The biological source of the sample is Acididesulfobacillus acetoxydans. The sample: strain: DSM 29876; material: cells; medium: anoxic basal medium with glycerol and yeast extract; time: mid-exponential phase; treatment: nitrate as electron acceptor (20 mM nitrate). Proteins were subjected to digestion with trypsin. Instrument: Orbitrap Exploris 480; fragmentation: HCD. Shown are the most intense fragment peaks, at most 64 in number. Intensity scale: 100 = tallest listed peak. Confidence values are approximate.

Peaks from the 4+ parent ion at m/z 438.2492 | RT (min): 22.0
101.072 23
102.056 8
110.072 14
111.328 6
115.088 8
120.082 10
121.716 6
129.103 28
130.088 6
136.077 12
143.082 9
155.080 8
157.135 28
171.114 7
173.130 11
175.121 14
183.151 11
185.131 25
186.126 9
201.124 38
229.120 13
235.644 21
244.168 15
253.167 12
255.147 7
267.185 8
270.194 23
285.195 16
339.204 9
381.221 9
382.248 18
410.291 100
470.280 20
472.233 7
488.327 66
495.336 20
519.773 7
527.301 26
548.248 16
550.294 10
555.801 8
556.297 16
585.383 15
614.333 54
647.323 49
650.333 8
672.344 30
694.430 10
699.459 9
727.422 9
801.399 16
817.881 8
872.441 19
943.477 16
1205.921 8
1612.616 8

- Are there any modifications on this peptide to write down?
  Nope.

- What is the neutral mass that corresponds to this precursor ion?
  Result 1748.968 Da; calc: (m/z − 1.00728) × 4.

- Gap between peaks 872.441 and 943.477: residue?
  The two peaks differ by 71.036; this matches alanine (A), residue mass 71.037.

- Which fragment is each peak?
  - y2, 244.17
- y3, 381.22
- y6, 672.34
- y7, 801.40
- y8, 872.44
- y9, 943.48
- y9^2, 472.23
- b2, 186.13
- b3, 285.20
- b4, 382.25
- b5, 495.34
- b7, 694.43
- y1-18, 129.10
- y1-17, 130.09
- y10-18^2, 519.77
- b3-18, 267.19
- b7-17^2, 339.20
- imm Q, 101.07
- imm E, 102.06
- imm H, 110.07
- imm F, 120.08

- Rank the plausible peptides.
  GKVPIQALAAESGFHPK (99%)
Another precursor seems to contribute: KVFLPLSGPTPR [z=3] - y1 175.12, y4 470.28, b4 488.33, y5 527.30, b5 585.38, y6 614.33